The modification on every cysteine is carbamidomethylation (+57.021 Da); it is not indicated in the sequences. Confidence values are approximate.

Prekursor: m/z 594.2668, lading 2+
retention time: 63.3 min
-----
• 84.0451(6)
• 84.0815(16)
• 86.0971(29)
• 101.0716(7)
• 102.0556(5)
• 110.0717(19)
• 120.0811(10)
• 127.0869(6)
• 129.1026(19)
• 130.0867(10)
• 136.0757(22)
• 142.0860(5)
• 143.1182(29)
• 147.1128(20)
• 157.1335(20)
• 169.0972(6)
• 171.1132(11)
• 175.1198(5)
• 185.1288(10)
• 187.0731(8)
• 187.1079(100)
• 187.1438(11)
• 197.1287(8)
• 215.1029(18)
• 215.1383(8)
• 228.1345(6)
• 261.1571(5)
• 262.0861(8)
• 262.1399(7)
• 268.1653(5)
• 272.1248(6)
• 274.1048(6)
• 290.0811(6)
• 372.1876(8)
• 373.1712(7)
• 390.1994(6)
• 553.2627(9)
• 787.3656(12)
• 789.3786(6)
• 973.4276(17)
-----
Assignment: DVGESFYQDK
Confidence in the match: 99%
Modified residues: none
Elemental formula: C52H74N12O20
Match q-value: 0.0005
Neutral mass: 1186.519 Da
Order not fixed by the main ion series: D1-V2, S5-F6
What each peak is:
imm(E-H2O): 84.0451
imm(K-NH3): 84.0815
imm(Q): 101.0716
imm(E): 102.0556
imm(F): 120.0811
y1-H2O: 129.1026
y1-NH3: 130.0867
imm(Y): 136.0757
y1: 147.1128
int(GE): 187.0731
a2: 187.1079
b2: 215.1029
y2: 262.1399
b3: 272.1248
int(GES): 274.1048
y3-H2O: 372.1876
y3-NH3: 373.1712
y3: 390.1994
y4: 553.2627
y6: 787.3656
y8: 973.4276

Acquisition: Species listed for the study: Caenorhabditis elegans and Homo sapiens. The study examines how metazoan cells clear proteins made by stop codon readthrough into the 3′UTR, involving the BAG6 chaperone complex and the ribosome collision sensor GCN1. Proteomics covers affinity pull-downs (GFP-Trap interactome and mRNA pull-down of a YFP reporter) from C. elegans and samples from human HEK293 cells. Proteolysis: trypsin. Instrument and fragmentation method: Q Exactive HF, HCD.